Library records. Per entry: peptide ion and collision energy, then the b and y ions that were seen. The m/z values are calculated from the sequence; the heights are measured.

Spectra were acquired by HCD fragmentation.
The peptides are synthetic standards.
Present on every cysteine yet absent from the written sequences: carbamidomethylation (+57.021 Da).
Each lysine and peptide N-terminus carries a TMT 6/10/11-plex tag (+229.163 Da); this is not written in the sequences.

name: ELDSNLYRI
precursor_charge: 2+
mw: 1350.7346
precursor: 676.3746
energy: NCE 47
peak_list:
- [132.102, 50, "y1"]
- [288.203, 100, "y2"]
- [359.213, 649, "b1"]
- [451.266, 140, "y3"]
- [472.297, 270, "b2"]
- [564.350, 70, "y4"]
- [587.324, 999, "b3"]
- [674.356, 440, "b4"]
- [765.425, 280, "y6"]
- [788.399, 849, "b5"]
- [880.452, 170, "y7"]
- [901.483, 180, "b6"]

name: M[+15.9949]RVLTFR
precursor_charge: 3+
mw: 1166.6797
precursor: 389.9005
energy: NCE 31
peak_list:
- [175.119, 490, "y1"]
- [212.121, 40, "y3²⁺"]
- [267.157, 110, "b2²⁺"]
- [268.663, 30, "y4²⁺"]
- [316.691, 20, "b3²⁺"]
- [322.187, 260, "y2"]
- [373.233, 40, "b4²⁺"]
- [377.206, 40, "b1"]
- [396.248, 430, "y6²⁺"]
- [423.235, 999, "y3"]
- [423.757, 519, "b5²⁺"]
- [497.291, 40, "b6²⁺"]
- [536.319, 669, "y4"]
- [635.388, 380, "y5"]

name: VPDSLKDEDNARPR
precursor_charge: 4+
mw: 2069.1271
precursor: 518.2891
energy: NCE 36
peak_list:
- [175.119, 160, "y1"]
- [214.640, 10, "y3²⁺"]
- [250.159, 60, "y4²⁺"]
- [272.172, 210, "y2"]
- [307.180, 999, "y5²⁺"]
- [329.239, 539, "b1"]
- [364.694, 310, "y6²⁺"]
- [429.215, 539, "y7²⁺"]
- [443.907, 30, "y9³⁺"]
- [486.728, 50, "y8²⁺"]
- [499.310, 20, "y4"]
- [510.613, 759, "y11³⁺"]
- [541.318, 450, "b3"]
- [548.955, 10, "y12³⁺"]
- [549.850, 140, "b6²⁺"]
- [581.306, 859, "y13³⁺"]
- [600.328, 50, "b12³⁺"]
- [607.363, 420, "b7²⁺"]
- [613.353, 50, "y5"]
- [628.350, 260, "b4"]
- [632.679, 160, "b13³⁺"]
- [665.357, 30, "y9²⁺"]
- [671.885, 140, "b8²⁺"]
- [728.380, 50, "y6"]
- [729.398, 480, "b9²⁺"]
- [741.434, 50, "b5"]
- [765.415, 30, "y11²⁺"]
- [786.419, 50, "b10²⁺"]
- [821.938, 20, "b11²⁺"]
- [822.929, 30, "y12²⁺"]
- [857.422, 30, "y7"]
- [871.455, 150, "y13²⁺"]

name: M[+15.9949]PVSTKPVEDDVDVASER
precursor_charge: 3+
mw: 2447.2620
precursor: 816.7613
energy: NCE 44
peak_list:
- [175.119, 599, "y1"]
- [304.162, 70, "y2"]
- [377.206, 110, "b1"]
- [391.194, 80, "y3"]
- [462.231, 130, "y4"]
- [559.836, 20, "b6²⁺"]
- [561.299, 999, "y5"]
- [676.326, 80, "y6"]
- [775.394, 360, "y7"]
- [844.439, 30, "y13²⁺"]
- [890.421, 260, "y8"]
- [938.479, 10, "y15²⁺"]
- [1005.448, 90, "y9"]
- [1036.539, 20, "y17²⁺"]
- [1134.491, 50, "y10"]
- [1233.559, 30, "y11"]
- [1330.612, 200, "y12"]

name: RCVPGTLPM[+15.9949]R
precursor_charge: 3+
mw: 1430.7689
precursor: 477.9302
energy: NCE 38
peak_list:
- [175.119, 799, "y1"]
- [193.639, 160, "b1²⁺"]
- [210.107, 50, "y3²⁺"]
- [273.655, 599, "b2²⁺"]
- [323.189, 230, "b3²⁺"]
- [371.715, 120, "b4²⁺"]
- [386.271, 100, "b1"]
- [394.210, 60, "y7²⁺"]
- [400.226, 180, "b5²⁺"]
- [419.207, 190, "y3"]
- [450.750, 859, "b6²⁺"]
- [507.292, 999, "b7²⁺"]
- [532.291, 30, "y4"]
- [546.302, 40, "b2"]
- [555.818, 170, "b8²⁺"]
- [629.336, 110, "b9²⁺"]
- [633.339, 40, "y5"]
- [645.370, 100, "b3"]
- [690.360, 80, "y6"]
- [787.413, 80, "y7"]
- [799.445, 40, "b5"]
- [900.492, 110, "b6"]
- [1013.576, 80, "b7"]

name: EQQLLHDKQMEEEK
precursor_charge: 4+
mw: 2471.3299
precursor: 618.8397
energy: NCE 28
peak_list:
- [526.972, 999, "b9³⁺"]
- [544.620, 999, "y9³⁺"]
- [570.652, 500, "b10³⁺"]
- [613.666, 999, "b11³⁺"]
- [615.330, 999, "b3"]
- [690.384, 500, "y7²⁺"]
- [728.414, 500, "b4"]
- [747.897, 999, "y8²⁺"]
- [816.427, 999, "y9²⁺"]

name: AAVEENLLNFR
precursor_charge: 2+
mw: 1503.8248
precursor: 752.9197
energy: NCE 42
peak_list:
- [175.119, 869, "y1"]
- [301.207, 999, "b1"]
- [322.187, 280, "y2"]
- [372.244, 989, "b2"]
- [436.230, 140, "y3"]
- [471.313, 609, "b3"]
- [549.314, 120, "y4"]
- [600.355, 490, "b4"]
- [662.398, 70, "y5"]
- [729.398, 480, "b5"]
- [776.441, 170, "y6"]
- [843.441, 619, "b6"]
- [905.484, 130, "y7"]
- [956.525, 130, "b7"]
- [1034.526, 60, "y8"]
- [1069.609, 20, "b8"]
- [1133.595, 50, "y9"]
- [1204.632, 80, "y10"]

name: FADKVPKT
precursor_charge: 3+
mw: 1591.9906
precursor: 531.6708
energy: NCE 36
peak_list:
- [377.239, 180, "b1"]
- [448.276, 90, "b2"]
- [460.784, 300, "b4²⁺"]
- [477.323, 50, "y2"]
- [510.318, 420, "b5²⁺"]
- [515.855, 739, "y5²⁺"]
- [558.845, 30, "b6²⁺"]
- [563.303, 659, "b3"]
- [573.368, 130, "y6²⁺"]
- [574.376, 999, "y3"]
- [608.887, 270, "y7²⁺"]
- [673.445, 130, "y4"]
- [920.561, 80, "b4"]
- [1019.629, 80, "b5"]
- [1216.767, 10, "y7"]

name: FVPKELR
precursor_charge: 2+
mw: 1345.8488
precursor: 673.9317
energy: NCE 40
peak_list:
- [175.119, 959, "y1"]
- [288.203, 639, "y2"]
- [377.239, 999, "b1"]
- [417.246, 40, "y3"]
- [436.282, 100, "y5²⁺"]
- [465.812, 60, "b4²⁺"]
- [476.307, 679, "b2"]
- [485.816, 50, "y6²⁺"]
- [530.334, 240, "b5²⁺"]
- [586.876, 150, "b6²⁺"]
- [774.503, 40, "y4"]
- [871.556, 679, "y5"]
- [930.618, 70, "b4"]
- [970.625, 300, "y6"]
- [1059.660, 220, "b5"]

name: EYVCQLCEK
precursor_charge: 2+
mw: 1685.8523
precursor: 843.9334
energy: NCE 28
peak_list:
- [359.213, 999, "b1"]
- [376.276, 879, "y1"]
- [505.318, 260, "y2"]
- [522.276, 749, "b2"]
- [621.345, 809, "b3"]
- [665.349, 779, "y3"]
- [778.433, 509, "y4"]
- [781.375, 360, "b4"]
- [906.492, 240, "y5"]
- [909.434, 470, "b5"]
- [1022.518, 300, "b6"]
- [1066.522, 789, "y6"]
- [1165.591, 320, "y7"]
- [1182.548, 130, "b7"]
- [1311.591, 200, "b8"]
- [1328.654, 390, "y8"]